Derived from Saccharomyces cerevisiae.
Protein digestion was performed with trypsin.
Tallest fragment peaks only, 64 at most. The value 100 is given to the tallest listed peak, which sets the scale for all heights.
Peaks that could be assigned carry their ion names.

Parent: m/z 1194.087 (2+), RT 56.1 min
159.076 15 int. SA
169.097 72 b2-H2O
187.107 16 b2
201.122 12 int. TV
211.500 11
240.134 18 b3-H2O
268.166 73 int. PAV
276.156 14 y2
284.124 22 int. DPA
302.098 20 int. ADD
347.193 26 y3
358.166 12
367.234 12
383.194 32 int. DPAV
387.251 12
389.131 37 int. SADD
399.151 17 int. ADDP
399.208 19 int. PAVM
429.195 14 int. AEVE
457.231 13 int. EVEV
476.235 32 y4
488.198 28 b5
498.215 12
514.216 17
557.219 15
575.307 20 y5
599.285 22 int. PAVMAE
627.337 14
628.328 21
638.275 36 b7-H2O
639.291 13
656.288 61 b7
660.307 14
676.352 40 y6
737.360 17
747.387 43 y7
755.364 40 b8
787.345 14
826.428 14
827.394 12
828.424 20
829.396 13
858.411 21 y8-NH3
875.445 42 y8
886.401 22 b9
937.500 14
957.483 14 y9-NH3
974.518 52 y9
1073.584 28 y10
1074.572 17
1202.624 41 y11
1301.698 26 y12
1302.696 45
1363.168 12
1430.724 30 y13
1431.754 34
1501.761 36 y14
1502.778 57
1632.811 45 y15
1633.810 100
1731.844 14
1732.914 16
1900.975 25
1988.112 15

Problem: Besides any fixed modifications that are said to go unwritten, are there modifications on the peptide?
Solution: No, nothing to report.

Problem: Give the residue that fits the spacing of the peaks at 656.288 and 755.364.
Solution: The observed gap, 99.076, agrees with the residue mass of valine (V), 99.068.

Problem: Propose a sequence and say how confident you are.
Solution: VSADDPAVMAEVEVVQATVEAEK
Est. probability: 0.99